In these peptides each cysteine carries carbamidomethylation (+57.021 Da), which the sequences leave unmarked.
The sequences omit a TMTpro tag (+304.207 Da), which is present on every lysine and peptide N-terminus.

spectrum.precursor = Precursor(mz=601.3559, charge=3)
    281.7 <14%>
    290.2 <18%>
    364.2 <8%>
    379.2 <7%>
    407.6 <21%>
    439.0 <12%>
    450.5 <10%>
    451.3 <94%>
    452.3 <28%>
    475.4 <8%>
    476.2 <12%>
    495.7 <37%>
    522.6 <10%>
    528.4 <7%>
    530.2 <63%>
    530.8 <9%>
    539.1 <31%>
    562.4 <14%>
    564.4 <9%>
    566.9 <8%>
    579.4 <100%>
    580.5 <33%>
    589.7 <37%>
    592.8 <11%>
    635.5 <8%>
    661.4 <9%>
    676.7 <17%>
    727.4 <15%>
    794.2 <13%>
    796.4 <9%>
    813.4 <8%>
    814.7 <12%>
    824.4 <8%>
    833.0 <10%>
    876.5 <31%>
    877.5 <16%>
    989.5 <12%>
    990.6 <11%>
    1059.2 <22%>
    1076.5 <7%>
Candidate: SLLEELSFQK, probability 99%
Modified residues: only the fixed ones
Chemical formula: C70[13C]14H138N14[15N]4O24
Precursor error: -1.3 ppm
Intensity explained: 69%
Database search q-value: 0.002
Protein: Centriolin (CNTRL, Q7Z7A1)
Residues: 1647-1656
Species: Homo sapiens
Peak labels: {"y2": 579.4, "y1": 451.3, "b7-18(2+)": 530.2, "b6(2+)": 495.7, "y2 M+1": 580.5, "b5": 876.5, "b7(2+)": 539.1, "y1 M+1": 452.3, "y2(2+)": 290.2, "b9(2+)": 676.7, "b5 M+1": 877.5, "y2-17": 562.4, "b5(2+)": 439.0, "b6": 989.5, "y7(2+)": 592.8, "y4-17": 796.4, "y4": 813.4, "a1": 364.2, "b7": 1076.5, "y6(2+)": 528.4}

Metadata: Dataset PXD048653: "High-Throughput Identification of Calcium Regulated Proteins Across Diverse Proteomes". The sample was taken from Homo sapiens. Recorded for this sample: strain: HEK293T; material: cell lysate, soluble fraction after heating; treatment: thermal gradient 42-62 °C (PISA); fraction: 2. Peptides were generated by digestion with trypsin. The fragmentation method was CID, and the measurements were made on Orbitrap Eclipse. Fragment m/z values are accurate only to about 0.5.